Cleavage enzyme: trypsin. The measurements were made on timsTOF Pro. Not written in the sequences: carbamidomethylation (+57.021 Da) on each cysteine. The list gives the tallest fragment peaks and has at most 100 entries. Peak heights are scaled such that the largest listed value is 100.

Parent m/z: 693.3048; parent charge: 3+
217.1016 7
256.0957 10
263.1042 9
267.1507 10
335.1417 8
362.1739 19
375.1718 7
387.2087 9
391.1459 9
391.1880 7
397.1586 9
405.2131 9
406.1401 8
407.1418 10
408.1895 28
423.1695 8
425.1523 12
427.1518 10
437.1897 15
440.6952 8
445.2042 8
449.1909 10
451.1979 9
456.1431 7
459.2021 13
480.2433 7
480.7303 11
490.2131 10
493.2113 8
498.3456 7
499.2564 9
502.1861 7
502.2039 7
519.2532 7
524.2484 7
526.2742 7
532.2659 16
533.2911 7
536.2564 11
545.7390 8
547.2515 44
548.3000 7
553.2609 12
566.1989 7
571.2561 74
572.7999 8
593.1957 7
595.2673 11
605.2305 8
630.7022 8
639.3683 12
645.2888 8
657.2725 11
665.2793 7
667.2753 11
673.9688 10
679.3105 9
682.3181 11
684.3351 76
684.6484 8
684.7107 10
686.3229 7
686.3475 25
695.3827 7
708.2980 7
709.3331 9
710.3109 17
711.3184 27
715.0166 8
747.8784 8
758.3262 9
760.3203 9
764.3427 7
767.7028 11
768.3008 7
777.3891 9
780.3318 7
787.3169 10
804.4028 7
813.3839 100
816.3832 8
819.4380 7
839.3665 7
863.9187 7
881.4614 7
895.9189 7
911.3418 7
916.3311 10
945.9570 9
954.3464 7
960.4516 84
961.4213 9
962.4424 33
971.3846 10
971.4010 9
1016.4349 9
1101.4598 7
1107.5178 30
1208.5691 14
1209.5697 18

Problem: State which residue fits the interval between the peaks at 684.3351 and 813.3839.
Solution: Gap of 129.0488 observed, consistent with residue mass 129.0426 for glutamate (E).

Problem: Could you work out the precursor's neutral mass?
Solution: Neutral mass: 2076.893 Da; formula: (m/z − 1.00728) × 3.

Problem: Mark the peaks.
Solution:
| m/z | ion |
|---|---|
| 408.19 | y3 |
| 571.26 | y4 |
| 684.34 | y5 |
| 813.38 | y6 |
| 960.45 | y7 |
| 480.73 | y7^2 |
| 1107.52 | y8 |
| 1208.57 | y9 |
| 547.25 | b5 |
| 710.31 | b6 |
| 971.38 | b8 |
| 519.25 | a5 |
| 682.32 | a6 |
| 362.17 | internal FDV |
| 407.14 | internal YCT-18 |
| 423.17 | internal VYC |
| 425.15 | internal YCT |
| 1209.57 | y9 13C |

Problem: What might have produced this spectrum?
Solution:
  GQFDVYCTFFEIYCTK, probability 99%

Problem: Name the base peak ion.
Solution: That peak, m/z 813.3839, is y6: the last 6 residues (EIYCTK), charge 1+.

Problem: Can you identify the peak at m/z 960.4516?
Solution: The peak at m/z 960.4516 is y7: the last 7 residues (FEIYCTK), charge 1+.